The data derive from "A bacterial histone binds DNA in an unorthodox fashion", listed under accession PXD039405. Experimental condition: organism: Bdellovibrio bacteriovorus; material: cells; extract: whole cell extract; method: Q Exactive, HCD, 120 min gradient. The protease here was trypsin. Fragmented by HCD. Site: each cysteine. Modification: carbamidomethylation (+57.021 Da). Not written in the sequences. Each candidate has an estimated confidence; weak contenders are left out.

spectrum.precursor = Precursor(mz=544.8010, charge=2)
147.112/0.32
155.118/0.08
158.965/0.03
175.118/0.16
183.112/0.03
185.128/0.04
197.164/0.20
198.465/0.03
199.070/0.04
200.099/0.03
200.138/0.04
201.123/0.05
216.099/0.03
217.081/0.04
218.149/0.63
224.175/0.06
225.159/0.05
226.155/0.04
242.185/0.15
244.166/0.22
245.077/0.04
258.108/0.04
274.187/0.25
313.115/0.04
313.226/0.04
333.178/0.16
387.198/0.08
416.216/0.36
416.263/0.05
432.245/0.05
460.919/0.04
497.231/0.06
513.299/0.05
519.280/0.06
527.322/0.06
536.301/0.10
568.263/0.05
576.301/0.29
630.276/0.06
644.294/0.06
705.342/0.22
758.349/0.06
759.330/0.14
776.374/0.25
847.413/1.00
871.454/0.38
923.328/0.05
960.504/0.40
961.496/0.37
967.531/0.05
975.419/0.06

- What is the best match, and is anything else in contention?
  KLAAEGSVDAK
Confidence: very high, 99%
Could also be: -

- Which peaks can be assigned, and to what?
  147.112 [y1], 185.128 [int(LA)], 200.138 [y2-18], 201.123 [y2-17], 218.149 [y2], 224.175 [b2-18], 225.159 [b2-17], 242.185 [b2], 258.108 [int(AEG)], 313.226 [b3], 333.178 [y3], 432.245 [y4], 513.299 [b5], 519.280 [y5], 576.301 [y6], 705.342 [y7], 776.374 [y8], 847.413 [y9], 871.454 [b9], 960.504 [y10]

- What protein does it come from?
  oxoglutarate dehydrogenase (succinyl-transferring) (B9G79_05650, A0A1Z3N6K0, Bdellovibrio bacteriovorus), residues 453 to 463.

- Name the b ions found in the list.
  b2, b3, b5 and b9.

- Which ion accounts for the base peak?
  The ion y9 accounts for m/z 847.413: the last 9 residues (AAEGSVDAK), charge 1+.

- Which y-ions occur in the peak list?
  y1, y2, y3, y4, y5, y6, y7, y8, y9 and y10.